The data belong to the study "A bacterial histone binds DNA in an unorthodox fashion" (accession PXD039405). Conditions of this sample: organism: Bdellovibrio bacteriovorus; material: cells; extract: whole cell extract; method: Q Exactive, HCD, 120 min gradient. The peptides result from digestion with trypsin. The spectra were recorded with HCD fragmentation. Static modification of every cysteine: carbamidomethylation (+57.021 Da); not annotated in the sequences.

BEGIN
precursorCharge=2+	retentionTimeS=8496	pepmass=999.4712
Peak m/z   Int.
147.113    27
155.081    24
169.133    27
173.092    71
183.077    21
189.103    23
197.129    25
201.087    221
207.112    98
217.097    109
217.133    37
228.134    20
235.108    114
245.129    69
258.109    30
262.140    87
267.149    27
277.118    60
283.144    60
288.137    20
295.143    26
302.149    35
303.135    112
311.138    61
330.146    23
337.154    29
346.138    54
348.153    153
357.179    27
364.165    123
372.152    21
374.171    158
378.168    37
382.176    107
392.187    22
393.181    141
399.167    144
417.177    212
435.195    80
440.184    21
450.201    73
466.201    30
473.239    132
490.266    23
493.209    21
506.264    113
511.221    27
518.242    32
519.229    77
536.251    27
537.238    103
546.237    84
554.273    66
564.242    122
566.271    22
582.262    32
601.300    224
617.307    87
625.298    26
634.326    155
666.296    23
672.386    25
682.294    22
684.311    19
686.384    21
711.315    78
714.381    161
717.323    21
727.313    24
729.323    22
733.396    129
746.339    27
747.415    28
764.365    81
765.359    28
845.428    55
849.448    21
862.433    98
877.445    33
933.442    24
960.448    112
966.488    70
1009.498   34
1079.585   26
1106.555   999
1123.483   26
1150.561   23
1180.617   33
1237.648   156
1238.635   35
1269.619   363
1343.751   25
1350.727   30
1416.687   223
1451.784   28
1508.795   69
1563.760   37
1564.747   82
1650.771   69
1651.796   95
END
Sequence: EAFSFFYPFEVQIMDK
Match confidence: 99%
Intensity explained: 67%; Protein match: TIGR04552 family protein (B9G79_09840, A0A1Z3N8U5); Location: 317-332; Species: Bdellovibrio bacteriovorus; Neutral mass: 1996.928 Da; Residues whose order the peaks leave open: E1-A2
Explained peaks:
147.113 y1
173.092 a2
183.077 b2-H2O
201.087 b2
207.112 FS-CO internal
217.097 FS-H2O internal
217.133 PF-CO internal
228.134 VQ internal
235.108 FS internal
245.129 PF internal
262.140 y2
267.149 FF-CO internal
277.118 FE internal
283.144 FY-CO internal
295.143 FF internal
311.138 FY internal
330.146 b3-H2O
348.153 b3
357.179 EVQ internal
364.165 FSF-H2O internal
374.171 PFE internal
382.176 FSF internal
393.181 y3
417.177 b4-H2O
473.239 PFEV internal
506.264 y4
537.238 YPFE internal
564.242 b5-H2O
582.262 b5
601.300 PFEVQ internal
634.326 y5
711.315 b6-H2O
714.381 PFEVQI internal
729.323 b6
733.396 y6
862.433 y7
1009.498 y8
1106.555 y9
1269.619 y10
1416.687 y11
1563.760 y12
1650.771 y13
Likely interfering peptide: VDYLGTIGTIVEISEAYR [z=2] - b3 378.168, y5 625.298, y8 966.488, y10 1180.617, y11 1237.648, y12 1350.727, y14 1508.795